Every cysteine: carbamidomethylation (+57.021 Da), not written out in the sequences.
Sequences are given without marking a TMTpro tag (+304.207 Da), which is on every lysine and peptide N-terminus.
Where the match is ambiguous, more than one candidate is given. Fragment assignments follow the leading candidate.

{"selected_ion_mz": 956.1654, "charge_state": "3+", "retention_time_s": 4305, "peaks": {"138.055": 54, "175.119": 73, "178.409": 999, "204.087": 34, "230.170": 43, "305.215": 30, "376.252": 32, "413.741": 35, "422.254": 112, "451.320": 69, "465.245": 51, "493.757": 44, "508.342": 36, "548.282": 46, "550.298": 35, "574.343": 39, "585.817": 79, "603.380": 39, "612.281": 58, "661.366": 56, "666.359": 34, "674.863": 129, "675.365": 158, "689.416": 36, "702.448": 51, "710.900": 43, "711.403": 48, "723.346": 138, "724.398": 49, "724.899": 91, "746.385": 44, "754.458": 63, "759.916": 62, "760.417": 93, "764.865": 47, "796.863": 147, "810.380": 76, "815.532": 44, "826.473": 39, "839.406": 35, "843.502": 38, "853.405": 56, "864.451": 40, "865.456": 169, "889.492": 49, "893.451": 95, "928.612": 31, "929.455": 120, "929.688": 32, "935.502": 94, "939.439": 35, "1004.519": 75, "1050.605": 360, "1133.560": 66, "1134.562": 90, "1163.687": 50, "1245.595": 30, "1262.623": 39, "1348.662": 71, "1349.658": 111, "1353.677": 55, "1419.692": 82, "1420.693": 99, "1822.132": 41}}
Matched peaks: 175.119 is y1 +R, 889.492 is y7, 1004.519 is y8 +D, 1133.560 is y9 +E, 1348.662 is y11 +SQ, 1419.692 is y12 +A, 843.502 is b5, 422.254 is b5 2+, 674.863 is b9 2+, 724.398 is b10 2+ +V, 759.916 is b11 2+ +A, 493.757 is y8-H2O 2+, 826.473 is b5-NH3, 413.741 is b5-NH3 2+, 305.215 is cleaved tag, 675.365 is b9 2+ iso1, 760.417 is b11 2+ iso1, 1134.562 is y9 iso1, 1349.658 is y11 iso1, 1420.693 is y12 iso1
Sequence: RPLGDSLSW[Dioxidation]VASQEDTNCILLR [less likely]

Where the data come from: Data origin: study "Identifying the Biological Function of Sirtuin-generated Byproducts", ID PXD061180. The sample was sourced from Homo sapiens. The peptides result from digestion with trypsin. The fragmentation method was HCD, and the measurements were made on Orbitrap Fusion Lumos.